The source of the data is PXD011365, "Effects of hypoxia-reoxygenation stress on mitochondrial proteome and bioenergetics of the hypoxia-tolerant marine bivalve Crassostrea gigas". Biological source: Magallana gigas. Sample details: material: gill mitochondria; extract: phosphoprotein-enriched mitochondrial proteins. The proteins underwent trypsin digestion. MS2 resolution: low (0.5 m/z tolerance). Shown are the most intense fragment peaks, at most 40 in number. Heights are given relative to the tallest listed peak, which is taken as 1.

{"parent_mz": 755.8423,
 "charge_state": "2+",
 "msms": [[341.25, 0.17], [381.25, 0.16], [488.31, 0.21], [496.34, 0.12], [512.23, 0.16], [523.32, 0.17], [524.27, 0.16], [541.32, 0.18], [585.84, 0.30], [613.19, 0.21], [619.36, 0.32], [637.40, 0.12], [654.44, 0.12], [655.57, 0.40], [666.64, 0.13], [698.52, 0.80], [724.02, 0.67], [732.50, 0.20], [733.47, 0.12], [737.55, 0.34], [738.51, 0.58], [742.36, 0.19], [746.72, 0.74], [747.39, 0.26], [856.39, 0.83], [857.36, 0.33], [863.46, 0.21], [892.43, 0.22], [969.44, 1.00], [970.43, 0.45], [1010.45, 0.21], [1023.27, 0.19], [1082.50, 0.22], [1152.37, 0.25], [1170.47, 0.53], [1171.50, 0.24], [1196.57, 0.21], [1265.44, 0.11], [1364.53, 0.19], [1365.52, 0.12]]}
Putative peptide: DPGAC[Carbamidomethyl]M[Oxidation]MLMELVK 95%
Calculated monoisotopic mass: 1509.6700 Da | Share of listed intensity explained: 42% | Cleavages seen: 10 of 12 | Precursor neutral mass: 1509.670 Da
Explained peaks: {"488.31": "y4+", "619.36": "y5+ +M", "732.50": "y6+ +L", "863.46": "y7+ +M", "1010.45": "y8+ +M[Oxidation]", "1170.47": "y9+ +C[Carbamidomethyl]", "585.84": "y9++", "698.52": "y12++ +PGA", "892.43": "b8+", "1023.27": "b9+ +M", "1152.37": "b10+ +E", "1265.44": "b11+ +L", "1364.53": "b12+ +V", "341.25": "y3-H2O+ or b4+", "746.72": "prec-H2O++", "733.47": "y6+ 13C", "1171.50": "y9+ 13C", "1365.52": "b12+ 13C"}